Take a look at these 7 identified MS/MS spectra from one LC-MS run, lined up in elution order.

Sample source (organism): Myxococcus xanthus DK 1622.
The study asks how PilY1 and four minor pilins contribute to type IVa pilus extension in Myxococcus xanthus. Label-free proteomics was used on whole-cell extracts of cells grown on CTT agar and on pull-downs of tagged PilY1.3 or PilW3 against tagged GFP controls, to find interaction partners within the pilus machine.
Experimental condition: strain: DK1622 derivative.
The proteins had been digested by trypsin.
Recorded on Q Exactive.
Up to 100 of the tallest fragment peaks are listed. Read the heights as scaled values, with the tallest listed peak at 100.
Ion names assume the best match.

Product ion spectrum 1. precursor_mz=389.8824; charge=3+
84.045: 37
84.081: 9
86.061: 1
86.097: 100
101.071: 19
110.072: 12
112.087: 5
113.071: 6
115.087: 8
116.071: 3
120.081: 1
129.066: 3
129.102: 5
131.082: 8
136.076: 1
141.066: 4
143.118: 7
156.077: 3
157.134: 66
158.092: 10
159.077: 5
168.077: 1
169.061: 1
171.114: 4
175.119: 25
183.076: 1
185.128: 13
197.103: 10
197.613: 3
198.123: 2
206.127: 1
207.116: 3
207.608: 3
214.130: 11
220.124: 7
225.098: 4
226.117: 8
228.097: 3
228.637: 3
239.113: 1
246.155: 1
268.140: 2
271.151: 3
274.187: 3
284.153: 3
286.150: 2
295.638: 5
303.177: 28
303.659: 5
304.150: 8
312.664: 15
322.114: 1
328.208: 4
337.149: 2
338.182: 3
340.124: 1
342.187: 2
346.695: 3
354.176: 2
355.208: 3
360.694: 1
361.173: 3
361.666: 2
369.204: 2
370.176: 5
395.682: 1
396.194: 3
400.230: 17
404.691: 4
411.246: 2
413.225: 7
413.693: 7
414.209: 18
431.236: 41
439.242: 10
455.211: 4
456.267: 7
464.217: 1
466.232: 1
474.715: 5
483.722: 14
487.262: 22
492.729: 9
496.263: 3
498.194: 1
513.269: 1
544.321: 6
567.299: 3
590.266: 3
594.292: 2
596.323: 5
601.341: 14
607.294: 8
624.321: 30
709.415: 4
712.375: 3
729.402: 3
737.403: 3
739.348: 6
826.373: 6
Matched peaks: y1 +R (175.119) | y2 +A (246.155) | y3 +G (303.177) | y4 +Q (431.236) | y5 +L (544.321) | y6 +G (601.341) | y7 +Q (729.402) | b2 +GR (214.130) | b4 +PQ (439.242) | b4²⁺ (220.124) | b5 +Q (567.299) | b5²⁺ (284.153) | b6 +G (624.321) | b6²⁺ (312.664) | b7 +L (737.403) | b7²⁺ (369.204) | y1-NH3 (158.092) | y3-NH3 (286.150) | y4-H2O (413.225) | y4-NH3 (414.209) | y4-NH3²⁺ (207.608) | y7-NH3 (712.375) | b2-NH3 (197.103) | b6-NH3 (607.294) | b6-H2O²⁺ (303.659) | b6-NH3²⁺ (304.150) | b7-NH3²⁺ (360.694) | a4 (411.246) | a6 (596.323) | internal GA (129.066) | internal GL-CO (143.118) | internal GL (171.114) | internal PQ-CO (198.123) | internal PQ (226.117) | internal PQQ (354.176) | imm. Q-NH3 (84.045) | imm. L/I (86.097) | imm. Q (101.071) | imm. R-NH3 (112.087)
Candidate: GRPQQGLQGAR (confident, 99%)
Mods: none
Calculated mass: 1166.6269 Da
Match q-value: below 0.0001
From protein: Response regulator (MXAN_0460, Q1DF43)

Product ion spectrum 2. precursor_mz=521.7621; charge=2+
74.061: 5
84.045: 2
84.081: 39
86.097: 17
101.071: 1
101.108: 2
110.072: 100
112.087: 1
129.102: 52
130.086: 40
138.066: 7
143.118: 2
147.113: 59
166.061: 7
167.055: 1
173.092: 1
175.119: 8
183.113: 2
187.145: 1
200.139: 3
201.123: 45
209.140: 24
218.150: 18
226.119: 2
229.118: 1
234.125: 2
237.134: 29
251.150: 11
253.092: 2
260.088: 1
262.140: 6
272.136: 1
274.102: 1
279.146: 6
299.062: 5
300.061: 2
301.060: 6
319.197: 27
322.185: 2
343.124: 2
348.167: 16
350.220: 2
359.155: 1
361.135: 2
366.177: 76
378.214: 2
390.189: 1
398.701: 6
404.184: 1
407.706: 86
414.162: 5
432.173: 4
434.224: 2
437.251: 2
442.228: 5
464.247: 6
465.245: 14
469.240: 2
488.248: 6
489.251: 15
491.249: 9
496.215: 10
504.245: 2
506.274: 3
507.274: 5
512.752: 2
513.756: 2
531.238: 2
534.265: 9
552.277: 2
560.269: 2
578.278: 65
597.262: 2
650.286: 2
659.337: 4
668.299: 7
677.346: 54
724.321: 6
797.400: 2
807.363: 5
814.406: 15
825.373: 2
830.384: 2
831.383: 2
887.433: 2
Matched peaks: y1 +K (147.113) | y2 +A (218.150) | y3 +T (319.197) | y4 +D (434.224) | y5 +G (491.249) | y6 +S (578.278) | y7 +V (677.346) | y8 +H (814.406) | y8²⁺ (407.706) | y9²⁺ +I (464.247) | b2 +DI (229.118) | b3 +H (366.177) | b4 +V (465.245) | b5 +S (552.277) | b7 +GD (724.321) | b8 +T (825.373) | y1-H2O (129.102) | y1-NH3 (130.086) | y2-H2O (200.139) | y6-H2O (560.269) | y7-H2O (659.337) | y8-H2O²⁺ (398.701) | b3-H2O (348.167) | b5-H2O (534.265) | b8-H2O (807.363) | b8-H2O²⁺ (404.184) | a2 (201.123) | a4 (437.251) | precursor-H2O²⁺ (512.752) | internal TA (173.092) | internal HV-CO (209.140) | internal HV (237.134) | internal IH (251.150) | internal SGD (260.088) | internal GDT (274.102) | internal IHV (350.220) | internal VSGD (359.155) | internal SGDT (361.135) | imm. T (74.061) | imm. K-NH3 (84.081) | imm. L/I (86.097) | imm. K (101.108) | imm. H (110.072)
Candidate: DIHVSGDTAK (confident, 99%)
Mods: none
Calculated mass: 1041.5091 Da
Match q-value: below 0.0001
From protein: Iron-sulfur cluster carrier protein (MXAN_3803, Q1D5T8)

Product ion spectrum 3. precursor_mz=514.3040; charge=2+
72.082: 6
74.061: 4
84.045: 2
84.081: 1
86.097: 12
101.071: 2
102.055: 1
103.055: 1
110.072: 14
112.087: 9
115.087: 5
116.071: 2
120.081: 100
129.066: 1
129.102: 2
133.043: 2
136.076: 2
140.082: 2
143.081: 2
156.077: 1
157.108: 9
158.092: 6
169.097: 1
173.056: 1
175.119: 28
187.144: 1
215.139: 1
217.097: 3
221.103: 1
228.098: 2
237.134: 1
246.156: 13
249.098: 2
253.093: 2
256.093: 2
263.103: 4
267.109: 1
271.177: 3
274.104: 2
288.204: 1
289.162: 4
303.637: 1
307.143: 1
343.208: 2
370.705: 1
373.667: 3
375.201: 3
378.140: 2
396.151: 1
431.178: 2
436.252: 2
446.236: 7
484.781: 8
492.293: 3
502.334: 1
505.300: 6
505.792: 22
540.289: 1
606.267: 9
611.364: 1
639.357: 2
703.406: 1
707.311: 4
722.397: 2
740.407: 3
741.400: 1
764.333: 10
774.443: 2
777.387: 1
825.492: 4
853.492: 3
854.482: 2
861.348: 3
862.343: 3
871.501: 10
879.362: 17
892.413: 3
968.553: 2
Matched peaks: y1 +R (175.119) | y2 +L (288.204) | y6 (703.406) | y7 +A (774.443) | y8 +P (871.501) | y8²⁺ (436.252) | b5 (540.289) | b6 +V (639.357) | b7 +T (740.407) | b7²⁺ (370.705) | b8 +L (853.492) | y1-H2O (157.108) | y1-NH3 (158.092) | y2-NH3 (271.177) | y6-H2O²⁺ (343.208) | y8-NH3 (854.482) | b2-NH3 (237.134) | b7-H2O (722.397) | a6 (611.364) | a8 (825.492) | precursor-H2O²⁺ (505.300) | precursor-NH3²⁺ (505.792) | imm. V (72.082) | imm. T (74.061) | imm. Q-NH3 (84.045) | imm. L/I (86.097) | imm. Q (101.071) | imm. R-NH3 (112.087)
Candidate: RPAQSVTLR (confident, 99%)
Mods: none
Calculated mass: 1026.5934 Da
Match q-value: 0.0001
From protein: Lipoprotein (MXAN_0530, Q1DEX4)

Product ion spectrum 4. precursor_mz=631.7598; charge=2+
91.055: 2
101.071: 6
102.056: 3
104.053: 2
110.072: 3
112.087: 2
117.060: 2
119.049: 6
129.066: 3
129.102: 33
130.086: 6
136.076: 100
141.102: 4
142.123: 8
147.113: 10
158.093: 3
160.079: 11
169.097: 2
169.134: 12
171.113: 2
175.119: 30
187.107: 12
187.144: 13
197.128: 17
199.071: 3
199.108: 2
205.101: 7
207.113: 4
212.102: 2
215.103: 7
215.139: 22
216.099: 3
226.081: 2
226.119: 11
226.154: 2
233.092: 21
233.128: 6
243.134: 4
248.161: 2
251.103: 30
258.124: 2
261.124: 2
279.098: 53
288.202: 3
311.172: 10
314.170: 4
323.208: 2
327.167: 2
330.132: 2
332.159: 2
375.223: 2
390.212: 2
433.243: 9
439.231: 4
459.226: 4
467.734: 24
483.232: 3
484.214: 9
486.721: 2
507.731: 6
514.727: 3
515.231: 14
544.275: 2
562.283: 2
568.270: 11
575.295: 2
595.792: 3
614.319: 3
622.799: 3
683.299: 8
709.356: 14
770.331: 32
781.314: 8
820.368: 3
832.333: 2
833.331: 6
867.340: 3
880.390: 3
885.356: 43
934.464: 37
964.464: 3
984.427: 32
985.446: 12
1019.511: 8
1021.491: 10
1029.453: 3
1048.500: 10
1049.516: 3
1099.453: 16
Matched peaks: y1 +R (175.119) | y3 +TY (439.231) | y4 +E (568.270) | y5 +D (683.299) | y6 +S (770.331) | y7 +D (885.356) | y8 +V (984.427) | y9 +D (1099.453) | b2 +YD (279.098) | y1-NH3 (158.093) | y7-H2O (867.340) | a2 (251.103) | internal DV-CO (187.107) | internal DV (215.103) | internal DVD (330.132) | imm. E (102.056) | imm. R-NH3 (112.087) | imm. Y (136.076)
Candidate: YDVDSDETYR (confident, 99%)
Mods: none
Calculated mass: 1261.5099 Da
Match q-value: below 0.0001
From protein: Cysteine desulfurase IscS (iscS, Q1D2G6)

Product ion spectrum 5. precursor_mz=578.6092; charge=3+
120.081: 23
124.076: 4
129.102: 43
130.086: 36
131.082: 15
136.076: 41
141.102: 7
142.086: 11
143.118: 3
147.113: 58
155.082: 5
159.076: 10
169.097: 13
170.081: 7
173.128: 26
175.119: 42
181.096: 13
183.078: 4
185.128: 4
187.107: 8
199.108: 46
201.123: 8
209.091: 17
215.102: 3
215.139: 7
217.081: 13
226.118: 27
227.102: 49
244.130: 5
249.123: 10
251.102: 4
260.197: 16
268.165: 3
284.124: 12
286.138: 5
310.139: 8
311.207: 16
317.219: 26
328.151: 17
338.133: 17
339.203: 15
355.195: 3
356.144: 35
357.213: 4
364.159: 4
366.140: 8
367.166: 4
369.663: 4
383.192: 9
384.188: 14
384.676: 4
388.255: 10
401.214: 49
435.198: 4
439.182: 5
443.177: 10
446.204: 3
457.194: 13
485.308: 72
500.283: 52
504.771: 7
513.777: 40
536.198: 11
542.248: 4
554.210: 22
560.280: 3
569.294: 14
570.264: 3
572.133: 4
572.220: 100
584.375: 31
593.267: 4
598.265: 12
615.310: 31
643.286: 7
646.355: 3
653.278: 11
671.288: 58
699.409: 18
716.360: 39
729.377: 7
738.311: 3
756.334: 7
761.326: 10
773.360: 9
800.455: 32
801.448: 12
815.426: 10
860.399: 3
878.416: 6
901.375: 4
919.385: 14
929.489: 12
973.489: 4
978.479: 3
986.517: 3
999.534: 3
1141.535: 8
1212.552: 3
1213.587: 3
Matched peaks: y1 +R (175.119) | y3 +PE (401.214) | y4 +V (500.283) | y5 +D (615.310) | y6 +T (716.360) | y7 +V (815.426) | b2 +GT (159.076) | b6 (593.267) | b7 +Y (756.334) | y3-NH3 (384.188) | b4-H2O (367.166) | b7-H2O²⁺ (369.663) | a2 (131.082) | internal TPE-H2O (310.139) | internal TPE (328.151) | internal PEH (364.159) | internal PEHA (435.198) | internal PEHAY (598.265) | internal PEHAYY (761.326) | imm. Y (136.076)
Candidate: GTPEHAYYVTDVPER (confident, 99%)
Mods: none
Calculated mass: 1732.8057 Da
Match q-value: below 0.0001
From protein: Glutamate racemase (murI, Q1D0D5)

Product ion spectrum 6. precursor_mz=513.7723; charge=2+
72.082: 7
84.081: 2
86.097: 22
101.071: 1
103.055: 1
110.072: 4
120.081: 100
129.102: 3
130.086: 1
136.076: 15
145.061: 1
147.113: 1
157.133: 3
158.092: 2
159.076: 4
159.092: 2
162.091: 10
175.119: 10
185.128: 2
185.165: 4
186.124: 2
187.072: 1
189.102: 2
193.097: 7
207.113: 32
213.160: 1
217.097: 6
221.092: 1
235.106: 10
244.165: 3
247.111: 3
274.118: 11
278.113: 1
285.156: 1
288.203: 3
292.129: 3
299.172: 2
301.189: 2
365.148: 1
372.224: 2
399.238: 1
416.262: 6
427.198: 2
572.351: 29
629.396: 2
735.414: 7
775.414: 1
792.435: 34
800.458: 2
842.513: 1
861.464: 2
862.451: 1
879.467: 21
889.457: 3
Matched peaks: y1 +R (175.119) | y2 +L (288.203) | y3 +Q (416.262) | y5 +GV (572.351) | y6 +Y (735.414) | y7 +G (792.435) | y8 +S (879.467) | b2 +FS (235.106) | b3 +G (292.129) | y1-NH3 (158.092) | y3-NH3 (399.238) | y7-NH3 (775.414) | y8-H2O (861.464) | b2-H2O (217.097) | b3-H2O (274.118) | a2 (207.113) | internal SG (145.061) | internal GY-CO (193.097) | internal GY (221.092) | internal GYG (278.113) | internal GVQ (285.156) | internal SGYG (365.148) | imm. V (72.082) | imm. L/I (86.097) | imm. Q (101.071) | imm. F (120.081) | imm. Y (136.076)
Candidate: FSGYGVQLR (confident, 99%)
Mods: none
Calculated mass: 1025.5294 Da
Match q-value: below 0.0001
From protein: Small ribosomal subunit protein uS4A (rpsD1, Q1D749)

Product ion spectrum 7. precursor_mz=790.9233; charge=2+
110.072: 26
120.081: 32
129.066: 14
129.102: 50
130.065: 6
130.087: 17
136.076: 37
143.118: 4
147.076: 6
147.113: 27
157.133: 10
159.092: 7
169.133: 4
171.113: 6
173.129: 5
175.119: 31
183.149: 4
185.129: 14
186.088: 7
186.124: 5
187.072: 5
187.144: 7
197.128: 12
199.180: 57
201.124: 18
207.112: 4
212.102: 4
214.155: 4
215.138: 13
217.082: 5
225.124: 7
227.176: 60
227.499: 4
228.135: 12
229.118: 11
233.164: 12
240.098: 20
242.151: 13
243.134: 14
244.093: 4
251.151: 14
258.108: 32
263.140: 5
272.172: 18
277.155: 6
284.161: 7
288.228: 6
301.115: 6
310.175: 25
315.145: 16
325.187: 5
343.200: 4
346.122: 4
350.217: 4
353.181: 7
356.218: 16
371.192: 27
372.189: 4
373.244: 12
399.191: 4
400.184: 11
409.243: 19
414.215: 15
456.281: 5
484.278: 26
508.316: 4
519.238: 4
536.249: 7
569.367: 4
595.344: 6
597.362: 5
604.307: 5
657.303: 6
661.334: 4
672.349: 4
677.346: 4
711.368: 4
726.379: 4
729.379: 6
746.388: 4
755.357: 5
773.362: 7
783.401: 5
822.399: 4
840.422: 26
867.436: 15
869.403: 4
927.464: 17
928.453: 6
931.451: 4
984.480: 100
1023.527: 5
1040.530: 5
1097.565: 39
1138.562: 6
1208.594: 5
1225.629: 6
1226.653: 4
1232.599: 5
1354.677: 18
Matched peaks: y1 +K (147.113) | y2 +Y (310.175) | y3 +V (409.243) | y4 +V (508.316) | y5 +S (595.344) | y6 +M (726.379) | y7 +G (783.401) | y8 +G (840.422) | y9 +S (927.464) | y10 +G (984.480) | y11 +L (1097.565) | y12 +Q (1225.629) | y13 +E (1354.677) | b2 +IL (227.176) | b3 +E (356.218) | b4 +Q (484.278) | b5 +L (597.362) | y1-H2O (129.102) | y1-NH3 (130.087) | y12-NH3 (1208.594) | y12-H2O²⁺ (604.307) | a2 (199.180) | a4 (456.281) | a5 (569.367) | internal LG-CO (143.118) | internal LG (171.113) | internal QL-CO (214.155) | internal LE-CO (215.138) | internal LE-H2O (225.124) | internal EQ-H2O (240.098) | internal QL (242.151) | internal LE (243.134) | internal EQ (258.108) | internal VY (263.140) | internal LEQ-H2O (353.181) | internal LEQ (371.192) | imm. Y (136.076)
Candidate: ILEQLGSGGMSVVYK (confident, 99%)
Mods: none
Calculated mass: 1579.8280 Da
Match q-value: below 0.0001
From protein: Serine/threonine protein kinase (MXAN_4017, Q1D576)